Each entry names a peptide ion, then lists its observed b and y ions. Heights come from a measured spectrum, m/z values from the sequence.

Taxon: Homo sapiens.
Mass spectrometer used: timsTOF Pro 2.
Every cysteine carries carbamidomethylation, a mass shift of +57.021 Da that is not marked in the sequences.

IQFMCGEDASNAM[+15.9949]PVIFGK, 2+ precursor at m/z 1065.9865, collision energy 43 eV
351.203/3999 = y3
389.218/4280 = b3
464.287/5347 = y4
520.259/3396 = b4
660.408/10000 = y6
680.289/2140 = b5
737.311/3210 = b6
807.443/2651 = y7
866.354/2140 = b7
878.480/2791 = y8
981.380/1209 = b8
992.523/2744 = y9
1052.418/2512 = b9
1079.555/1675 = y10
1150.593/3210 = y11
1253.493/1395 = b11
1265.620/3767 = y12
1324.530/4604 = b12
1451.683/2418 = y14
1471.565/1070 = b13
1611.714/1163 = y15

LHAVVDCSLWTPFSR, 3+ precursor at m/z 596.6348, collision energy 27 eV
322.187/7471 = b3
506.272/10000 = y4
793.399/7241 = y6
882.414/1035 = b8
906.483/7588 = y7

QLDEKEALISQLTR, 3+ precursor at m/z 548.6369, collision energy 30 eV
242.150/2175 = b2
276.167/1915 = y2
389.251/3831 = y3
464.243/2435 = b8++
486.219/1461 = b4
517.309/3118 = y4
604.341/10000 = y5
614.314/1559 = b5
644.367/2111 = y11++
701.880/812 = y12++
717.425/4644 = y6
743.357/1428 = b6
758.422/1818 = y13++
814.394/2402 = b7
830.509/1396 = y7
901.547/2532 = y8
927.478/714 = b8
1030.589/1591 = y9
1040.562/2661 = b9
1127.594/2078 = b10

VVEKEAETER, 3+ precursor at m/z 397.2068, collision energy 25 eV
304.162/2209 = y2
405.209/1671 = y3
431.717/6348 = y7++
496.238/3315 = y8++
534.252/6885 = y4
545.772/4900 = y9++
605.289/8330 = y5
734.332/10000 = y6
862.427/3115 = y7
991.469/2181 = y8

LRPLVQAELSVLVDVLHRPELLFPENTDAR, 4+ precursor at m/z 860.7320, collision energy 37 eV
246.156/4836 = y2
270.192/4641 = b2
389.750/3726 = b7++
401.688/7388 = y7++
454.272/8691 = b8++
462.231/5488 = y4
475.222/4443 = y8++
480.329/4902 = b4
510.814/10000 = b9++
554.330/4248 = b10++
576.274/4968 = y5
579.398/5425 = b5
603.864/6470 = b11++
660.406/5947 = b12++
705.316/2681 = y6
707.456/4509 = b6
767.454/5884 = b14++
778.493/2549 = b7
779.405/3726 = y13++
802.369/5884 = y7
847.934/1242 = y14++
904.476/5815 = y15++
907.536/7646 = b8
949.437/1830 = y8
954.010/4968 = y16++
1011.524/5361 = y17++
1020.110/2026 = b18++
1020.620/3137 = b9
1061.058/6274 = y18++
1062.521/588 = y9
1107.652/2026 = b10
1117.600/5361 = y19++
1167.134/5620 = y20++
1206.720/3857 = b11
1210.650/5557 = y21++
1246.242/5229 = b22++
1267.192/5752 = y22++
1319.805/4182 = b12

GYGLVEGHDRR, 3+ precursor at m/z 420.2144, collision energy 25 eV
221.092/2004 = b2
278.114/1378 = b3
320.667/3152 = y5++
331.220/2588 = y2
385.189/2922 = y6++
434.723/3381 = y7++
446.247/1023 = y3
491.265/1796 = y8++
519.776/10000 = y9++
640.327/1399 = y5
769.370/1440 = y6
868.438/1127 = y7

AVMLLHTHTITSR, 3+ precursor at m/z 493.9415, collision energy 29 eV
363.199/2428 = y3
408.222/5522 = y7++
476.283/4951 = y4
476.752/4905 = y8++
533.294/2856 = y9++
559.313/2952 = b10++
577.330/7573 = y5
589.836/1809 = y10++
655.356/4238 = y11++
714.389/4429 = y6
815.437/10000 = y7
952.496/2238 = y8
1065.580/1809 = y9